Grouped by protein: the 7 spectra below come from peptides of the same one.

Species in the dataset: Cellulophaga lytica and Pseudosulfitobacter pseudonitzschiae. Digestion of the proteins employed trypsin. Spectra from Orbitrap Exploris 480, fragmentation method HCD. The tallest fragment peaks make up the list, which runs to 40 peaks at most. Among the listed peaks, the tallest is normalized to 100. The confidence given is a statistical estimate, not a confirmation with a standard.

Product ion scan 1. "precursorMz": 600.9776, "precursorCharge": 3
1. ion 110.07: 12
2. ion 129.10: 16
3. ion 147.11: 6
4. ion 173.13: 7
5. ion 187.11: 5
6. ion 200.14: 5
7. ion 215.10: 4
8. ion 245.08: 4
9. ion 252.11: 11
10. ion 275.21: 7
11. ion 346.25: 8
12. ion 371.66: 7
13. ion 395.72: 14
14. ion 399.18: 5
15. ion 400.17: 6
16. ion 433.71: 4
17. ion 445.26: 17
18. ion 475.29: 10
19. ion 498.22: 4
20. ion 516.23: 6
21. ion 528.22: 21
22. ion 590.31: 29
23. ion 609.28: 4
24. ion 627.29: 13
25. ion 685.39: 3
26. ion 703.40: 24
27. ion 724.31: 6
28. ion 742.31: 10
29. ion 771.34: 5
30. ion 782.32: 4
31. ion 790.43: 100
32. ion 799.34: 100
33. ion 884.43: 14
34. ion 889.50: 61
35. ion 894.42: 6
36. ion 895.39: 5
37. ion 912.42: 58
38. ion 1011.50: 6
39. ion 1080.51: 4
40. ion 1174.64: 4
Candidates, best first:
- HNFEVDGIVSIDEAKK	very high
Peak assignments: y1 147.11, y2 275.21, y3 346.25, y4 475.29, y5 590.31, y6 703.40, y7 790.43, y7++ 395.72, y8 889.50, y8++ 445.26, y11 1174.64, b2 252.11, b3 399.18, b4 528.22, b5 627.29, b6 742.31, b6++ 371.66, b7 799.34, b7++ 400.17, b8 912.42, b9 1011.50, y1-H2O 129.10, y6-H2O 685.39, b5-H2O 609.28, b6-H2O 724.31, b7-NH3 782.32, b8-H2O 894.42, b8-NH3 895.39, b10-H2O 1080.51, a7 771.34, a8 884.43, int VS 187.11, int AK 200.14, int VD 215.10, int DE 245.08, H immonium 110.07

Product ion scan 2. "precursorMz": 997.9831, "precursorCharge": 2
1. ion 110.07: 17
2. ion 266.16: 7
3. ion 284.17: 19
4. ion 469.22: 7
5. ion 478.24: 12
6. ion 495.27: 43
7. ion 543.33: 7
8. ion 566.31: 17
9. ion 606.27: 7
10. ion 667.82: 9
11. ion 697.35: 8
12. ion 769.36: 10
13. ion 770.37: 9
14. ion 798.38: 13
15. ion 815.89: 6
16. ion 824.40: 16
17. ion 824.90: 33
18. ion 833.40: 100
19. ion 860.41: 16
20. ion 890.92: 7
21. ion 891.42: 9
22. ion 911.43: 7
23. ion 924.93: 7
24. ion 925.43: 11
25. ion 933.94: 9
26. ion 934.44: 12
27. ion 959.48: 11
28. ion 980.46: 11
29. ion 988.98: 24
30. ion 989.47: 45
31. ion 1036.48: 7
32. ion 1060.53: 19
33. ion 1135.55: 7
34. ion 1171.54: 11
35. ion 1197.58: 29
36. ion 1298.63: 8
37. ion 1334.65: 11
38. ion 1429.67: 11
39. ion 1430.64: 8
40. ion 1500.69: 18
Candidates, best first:
- LTDPSFHHTVYMAPNHK	very high
Peak assignments: y2 284.17, y4 495.27, y5 566.31, y6 697.35, y7 860.41, y8 959.48, y9 1060.53, y10 1197.58, y11 1334.65, y11++ 667.82, y14++ 833.40, y15++ 890.92, b7 798.38, b9 1036.48, b10 1135.55, b11 1298.63, b12 1429.67, b13 1500.69, b16++ 924.93, y2-H2O 266.16, y4-NH3 478.24, y14-H2O++ 824.40, y14-NH3++ 824.90, precursor-H2O++ 988.98, precursor-NH3++ 989.47, int PSFH 469.22, H immonium 110.07, y15++ iso1 891.42, b16++ iso1 925.43

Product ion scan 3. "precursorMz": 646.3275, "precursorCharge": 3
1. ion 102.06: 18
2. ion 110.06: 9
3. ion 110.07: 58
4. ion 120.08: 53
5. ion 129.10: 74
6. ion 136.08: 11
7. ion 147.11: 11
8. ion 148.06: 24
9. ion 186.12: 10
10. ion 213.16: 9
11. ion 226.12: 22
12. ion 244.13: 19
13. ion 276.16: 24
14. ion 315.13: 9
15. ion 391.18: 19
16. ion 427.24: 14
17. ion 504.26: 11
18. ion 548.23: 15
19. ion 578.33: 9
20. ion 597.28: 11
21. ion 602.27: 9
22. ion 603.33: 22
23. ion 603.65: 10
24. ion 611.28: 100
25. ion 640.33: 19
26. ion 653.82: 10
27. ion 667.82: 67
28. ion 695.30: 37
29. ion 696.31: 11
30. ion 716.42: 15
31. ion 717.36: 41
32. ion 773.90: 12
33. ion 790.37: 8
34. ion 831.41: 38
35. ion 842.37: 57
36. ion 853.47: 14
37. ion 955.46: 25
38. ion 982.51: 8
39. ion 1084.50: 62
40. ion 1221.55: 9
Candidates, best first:
- RMMEFFIEHLVLDKE	very high
Peak assignments: y1 148.06, y2 276.16, y3 391.18, y4 504.26, y5 603.33, y6 716.42, y7 853.47, y7++ 427.24, y8 982.51, b4 548.23, b5 695.30, b6 842.37, b7 955.46, b8 1084.50, b9 1221.55, b9++ 611.28, b10++ 667.82, b11++ 717.36, b12++ 773.90, b13++ 831.41, b9-H2O++ 602.27, precursor-H2O+++ 640.33, int LV 213.16, int DK 244.13, E immonium 102.06, H immonium 110.07, F immonium 120.08

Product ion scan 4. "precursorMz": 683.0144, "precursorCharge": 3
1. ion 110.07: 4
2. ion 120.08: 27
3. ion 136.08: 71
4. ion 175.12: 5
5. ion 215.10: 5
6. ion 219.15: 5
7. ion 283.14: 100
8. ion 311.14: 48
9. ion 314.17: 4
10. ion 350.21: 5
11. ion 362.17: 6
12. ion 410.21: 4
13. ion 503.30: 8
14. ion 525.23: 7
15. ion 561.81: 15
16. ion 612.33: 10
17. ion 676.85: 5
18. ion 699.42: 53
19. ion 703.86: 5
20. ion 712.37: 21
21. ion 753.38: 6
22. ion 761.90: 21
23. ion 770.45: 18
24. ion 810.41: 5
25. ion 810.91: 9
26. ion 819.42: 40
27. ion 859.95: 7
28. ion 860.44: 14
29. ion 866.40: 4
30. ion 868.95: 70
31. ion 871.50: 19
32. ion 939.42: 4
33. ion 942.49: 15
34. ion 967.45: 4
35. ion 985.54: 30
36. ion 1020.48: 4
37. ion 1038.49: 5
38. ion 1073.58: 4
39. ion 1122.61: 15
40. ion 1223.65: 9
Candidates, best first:
- YFVDVAETHNTAPVTNLR	very high
Peak assignments: y1 175.12, y4 503.30, y6 699.42, y6++ 350.21, y7 770.45, y8 871.50, y9 985.54, y10 1122.61, y10++ 561.81, y11 1223.65, y11++ 612.33, y12++ 676.85, y13++ 712.37, y14++ 761.90, y15++ 819.42, y16++ 868.95, y17++ 942.49, b2 311.14, b3 410.21, b4 525.23, y13-NH3++ 703.86, y14-NH3++ 753.38, y15-H2O++ 810.41, y15-NH3++ 810.91, y16-H2O++ 859.95, y16-NH3++ 860.44, a2 283.14, int VD 215.10, int VDV 314.17, int FVD 362.17, H immonium 110.07, F immonium 120.08, Y immonium 136.08

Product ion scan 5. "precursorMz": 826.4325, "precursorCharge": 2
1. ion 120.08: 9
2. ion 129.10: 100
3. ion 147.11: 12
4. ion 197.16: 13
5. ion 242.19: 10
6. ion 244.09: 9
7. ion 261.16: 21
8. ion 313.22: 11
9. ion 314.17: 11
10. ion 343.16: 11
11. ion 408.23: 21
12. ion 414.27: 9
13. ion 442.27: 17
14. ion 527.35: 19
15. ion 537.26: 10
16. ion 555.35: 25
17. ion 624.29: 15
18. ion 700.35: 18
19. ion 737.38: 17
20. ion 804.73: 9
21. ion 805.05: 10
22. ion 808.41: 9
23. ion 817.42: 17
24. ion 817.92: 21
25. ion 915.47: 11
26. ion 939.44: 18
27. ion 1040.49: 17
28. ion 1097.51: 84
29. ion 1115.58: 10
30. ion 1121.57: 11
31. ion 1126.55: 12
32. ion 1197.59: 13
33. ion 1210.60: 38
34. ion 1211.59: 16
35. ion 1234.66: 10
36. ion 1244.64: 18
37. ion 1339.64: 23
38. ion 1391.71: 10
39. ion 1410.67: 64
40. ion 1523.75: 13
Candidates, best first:
- KIAEIGTSDLSEFNK	very high
Peak assignments: y1 147.11, y2 261.16, y3 408.23, y4 537.26, y5 624.29, y6 737.38, y8 939.44, y9 1040.49, y10 1097.51, y11 1210.60, y12 1339.64, y13 1410.67, y14 1523.75, b2 242.19, b3 313.22, b4 442.27, b5 555.35, b9 915.47, b12 1244.64, b13 1391.71, y1-H2O 129.10, a4 414.27, a5 527.35, precursor-H2O++ 817.42, precursor-NH3++ 817.92, int IAE 314.17, F immonium 120.08

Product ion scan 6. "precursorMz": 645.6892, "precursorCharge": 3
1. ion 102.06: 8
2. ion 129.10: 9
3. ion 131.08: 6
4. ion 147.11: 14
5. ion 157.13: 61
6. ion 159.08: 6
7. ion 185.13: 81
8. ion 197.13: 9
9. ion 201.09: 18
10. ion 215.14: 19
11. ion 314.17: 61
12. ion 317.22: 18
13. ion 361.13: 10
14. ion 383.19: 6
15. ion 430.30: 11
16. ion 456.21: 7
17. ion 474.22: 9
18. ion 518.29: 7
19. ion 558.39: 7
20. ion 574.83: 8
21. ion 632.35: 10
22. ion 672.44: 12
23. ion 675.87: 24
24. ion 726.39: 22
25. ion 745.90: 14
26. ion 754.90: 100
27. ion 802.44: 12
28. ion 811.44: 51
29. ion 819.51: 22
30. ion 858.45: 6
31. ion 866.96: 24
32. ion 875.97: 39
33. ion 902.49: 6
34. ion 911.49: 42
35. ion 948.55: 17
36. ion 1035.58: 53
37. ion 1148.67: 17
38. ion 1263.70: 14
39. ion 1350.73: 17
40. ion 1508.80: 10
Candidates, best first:
- IAEIGTSDLSEFNKLGLK	very high
Peak assignments: y1 147.11, y3 317.22, y4 430.30, y5 558.39, y6 672.44, y7 819.51, y8 948.55, y9 1035.58, y9++ 518.29, y10 1148.67, y10++ 574.83, y11 1263.70, y11++ 632.35, y12 1350.73, y12++ 675.87, y13++ 726.39, y14 1508.80, y14++ 754.90, y15++ 811.44, y16++ 875.97, y17++ 911.49, b2 185.13, b3 314.17, y1-H2O 129.10, y14-H2O++ 745.90, y15-H2O++ 802.44, y16-H2O++ 866.96, y17-H2O++ 902.49, a2 157.13, int GT-CO 131.08, int GT 159.08, int AE 201.09, int GTSD 361.13, E immonium 102.06

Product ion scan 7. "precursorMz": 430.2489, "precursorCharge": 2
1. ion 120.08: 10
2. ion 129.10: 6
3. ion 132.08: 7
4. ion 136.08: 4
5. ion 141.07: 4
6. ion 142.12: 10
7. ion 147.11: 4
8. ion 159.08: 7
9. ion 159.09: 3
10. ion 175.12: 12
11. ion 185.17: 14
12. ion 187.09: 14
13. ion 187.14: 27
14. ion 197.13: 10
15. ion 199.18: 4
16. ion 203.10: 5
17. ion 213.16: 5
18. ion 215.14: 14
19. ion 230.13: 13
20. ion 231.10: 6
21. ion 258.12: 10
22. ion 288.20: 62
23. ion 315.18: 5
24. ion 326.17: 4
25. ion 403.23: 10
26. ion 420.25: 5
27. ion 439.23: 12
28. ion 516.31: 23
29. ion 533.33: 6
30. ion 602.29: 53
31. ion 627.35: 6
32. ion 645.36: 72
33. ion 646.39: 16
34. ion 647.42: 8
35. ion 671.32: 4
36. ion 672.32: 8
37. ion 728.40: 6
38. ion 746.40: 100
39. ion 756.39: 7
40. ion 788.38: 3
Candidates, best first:
- ITELDLR	very high
Peak assignments: y1 175.12, y2 288.20, y3 403.23, y4 516.31, y5 645.36, y6 746.40, b2 215.14, y5-H2O 627.35, y6-H2O 728.40, b2-H2O 197.13, b3-H2O 326.17, a2 187.14, int TE-CO 203.10, int TE 231.10

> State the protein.
Dipeptidyl-peptidase IV (Celly_3275, F0RF75, Cellulophaga lytica).

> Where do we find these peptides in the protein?
ITELDLR (227-233), HNFEVDGIVSIDEAKK (339-354), LTDPSFHHTVYMAPNHK (384-400), YFVDVAETHNTAPVTNLR (401-418), KIAEIGTSDLSEFNK (424-438), IAEIGTSDLSEFNKLGLK (425-442), RMMEFFIEHLVLDKE (675-689).

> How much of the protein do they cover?
A total of 92 of 689 residues (13%).